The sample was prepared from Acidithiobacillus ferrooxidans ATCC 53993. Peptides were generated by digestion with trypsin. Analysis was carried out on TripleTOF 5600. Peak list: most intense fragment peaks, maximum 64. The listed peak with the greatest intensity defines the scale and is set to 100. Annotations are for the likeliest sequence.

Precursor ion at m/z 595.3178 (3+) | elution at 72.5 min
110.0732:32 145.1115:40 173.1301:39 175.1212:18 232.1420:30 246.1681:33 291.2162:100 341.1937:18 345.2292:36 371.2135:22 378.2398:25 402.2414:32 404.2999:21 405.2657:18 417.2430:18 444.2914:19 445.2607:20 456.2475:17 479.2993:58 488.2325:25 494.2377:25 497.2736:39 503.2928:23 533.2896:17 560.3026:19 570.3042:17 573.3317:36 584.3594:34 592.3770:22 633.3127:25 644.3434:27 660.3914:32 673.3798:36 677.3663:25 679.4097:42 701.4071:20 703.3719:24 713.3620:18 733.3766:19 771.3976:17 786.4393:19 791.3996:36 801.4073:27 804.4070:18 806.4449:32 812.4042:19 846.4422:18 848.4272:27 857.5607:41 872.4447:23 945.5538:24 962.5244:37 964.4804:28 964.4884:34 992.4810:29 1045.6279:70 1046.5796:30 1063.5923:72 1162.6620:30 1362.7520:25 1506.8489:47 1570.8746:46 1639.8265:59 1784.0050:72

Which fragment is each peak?
y1 = 291.22; y2 = 378.24; y3 = 479.30; y4 = 592.38; y5 = 679.41; b1 = 232.14; b3 = 494.24; b7 = 992.48; b4-NH3 = 633.31; b7-NH3++ = 488.23; b10-H2O++ = 644.34; int VNEI = 456.25

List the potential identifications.
(itraq4)-SFDRVNEISITSK(itraq4), probability 90%

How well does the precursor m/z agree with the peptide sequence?
Calculated m/z: 595.3313; error: -22.6 ppm.

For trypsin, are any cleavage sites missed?
Count: 1. Location: after R4.